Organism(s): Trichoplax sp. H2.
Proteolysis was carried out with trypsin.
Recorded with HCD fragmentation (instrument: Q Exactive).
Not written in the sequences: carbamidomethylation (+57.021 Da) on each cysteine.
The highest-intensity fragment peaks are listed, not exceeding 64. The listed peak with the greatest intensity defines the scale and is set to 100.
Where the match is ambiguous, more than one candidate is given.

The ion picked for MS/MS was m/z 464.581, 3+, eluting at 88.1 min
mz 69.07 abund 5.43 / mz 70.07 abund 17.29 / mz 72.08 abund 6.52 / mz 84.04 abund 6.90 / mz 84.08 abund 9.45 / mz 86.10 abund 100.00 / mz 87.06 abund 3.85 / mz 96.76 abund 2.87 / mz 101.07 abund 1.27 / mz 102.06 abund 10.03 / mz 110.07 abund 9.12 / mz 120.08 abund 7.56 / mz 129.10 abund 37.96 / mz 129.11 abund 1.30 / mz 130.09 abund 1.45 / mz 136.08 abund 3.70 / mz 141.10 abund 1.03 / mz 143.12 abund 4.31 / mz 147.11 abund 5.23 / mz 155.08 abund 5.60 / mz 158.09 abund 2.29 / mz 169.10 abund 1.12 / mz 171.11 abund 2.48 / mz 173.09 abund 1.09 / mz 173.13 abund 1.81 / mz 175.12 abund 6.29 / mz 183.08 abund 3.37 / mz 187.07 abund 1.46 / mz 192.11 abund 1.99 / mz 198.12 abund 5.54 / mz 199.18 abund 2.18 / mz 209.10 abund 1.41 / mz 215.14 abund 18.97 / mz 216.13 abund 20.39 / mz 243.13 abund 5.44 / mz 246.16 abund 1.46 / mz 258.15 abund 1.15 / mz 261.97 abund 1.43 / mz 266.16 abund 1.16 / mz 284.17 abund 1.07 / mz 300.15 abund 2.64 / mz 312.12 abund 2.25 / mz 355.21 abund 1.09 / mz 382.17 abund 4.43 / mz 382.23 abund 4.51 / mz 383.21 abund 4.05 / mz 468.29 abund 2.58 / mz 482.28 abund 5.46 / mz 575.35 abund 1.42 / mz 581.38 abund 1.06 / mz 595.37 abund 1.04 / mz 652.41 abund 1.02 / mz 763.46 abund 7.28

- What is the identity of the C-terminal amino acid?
  It is lysine (K).

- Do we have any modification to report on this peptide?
  None to report.

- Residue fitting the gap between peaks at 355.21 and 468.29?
  The distance between the peaks is 113.08, which fits the residue mass of leucine or isoleucine (L/I), 113.08.

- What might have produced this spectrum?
  QAEAPENAILAHK
Match confidence: 0.99

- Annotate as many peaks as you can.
  147.11,y1
284.17,y2
355.21,y3
468.29,y4
581.38,y5
652.41,y6
129.10,y1-18
130.09,y1-17
266.16,y2-18
183.08,b2-17
312.12,b3-17
382.17,b4-18
101.07,a1
141.10,internal AP-28
169.10,internal AP
209.10,internal AH
70.07,imm(P)
84.04,imm(E-18)
84.08,imm(K-17)
86.10,imm(L/I)
87.06,imm(N)
102.06,imm(E)
110.07,imm(H)